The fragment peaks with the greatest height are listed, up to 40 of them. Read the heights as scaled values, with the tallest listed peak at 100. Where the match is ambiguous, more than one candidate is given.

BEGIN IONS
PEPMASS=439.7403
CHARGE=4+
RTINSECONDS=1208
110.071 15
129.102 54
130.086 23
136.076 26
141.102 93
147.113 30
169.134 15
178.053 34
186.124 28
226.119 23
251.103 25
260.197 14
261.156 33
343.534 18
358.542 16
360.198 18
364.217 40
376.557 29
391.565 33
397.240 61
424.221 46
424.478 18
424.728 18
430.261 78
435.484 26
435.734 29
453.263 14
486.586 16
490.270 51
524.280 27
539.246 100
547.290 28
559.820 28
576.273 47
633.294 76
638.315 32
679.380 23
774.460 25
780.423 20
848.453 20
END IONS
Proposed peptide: K[+57.0215]LSQEHKPLVDYNK
Reliability: tentative
Lower-ranked matches: [+57.0215]-KLSQEHKPLVDYNK, speculative; KLSQEH[+57.0215]KPLVDYNK, speculative; KLSQEHK[+57.0215]PLVDYNK, speculative
The site of the modification is ambiguous.
Protein match: Zinc finger protein sdc-3 (sdc-3, P34706); Protein's organism: Caenorhabditis elegans
Fragment assignments, taking the likeliest candidate: 539.25 [y4]; 141.10 [b2-H2O++]; 129.10 [y1-H2O]; 424.22 [y3]; 261.16 [y2]; 638.32 [y5]; 147.11 [y1]; 435.73 [precursor-NH3++++ isotope]; 559.82 [b9++]; 524.28 [y13+++]; 435.48 [precursor-NH3++++]; 136.08 [imm Y]; 130.09 [y1-NH3]; 848.45 [y7]; 424.73 [y7++]; 486.59 [y12+++]; 110.07 [imm H]

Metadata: Source species: Caenorhabditis elegans. Experimental condition: treatment: BS3 cross-linking; dose: 0.5 mM BS3; extract: in-gel trypsin digest of cross-linked bands. Proteolysis: trypsin. Measurements were performed with Orbitrap Ascend as the instrument.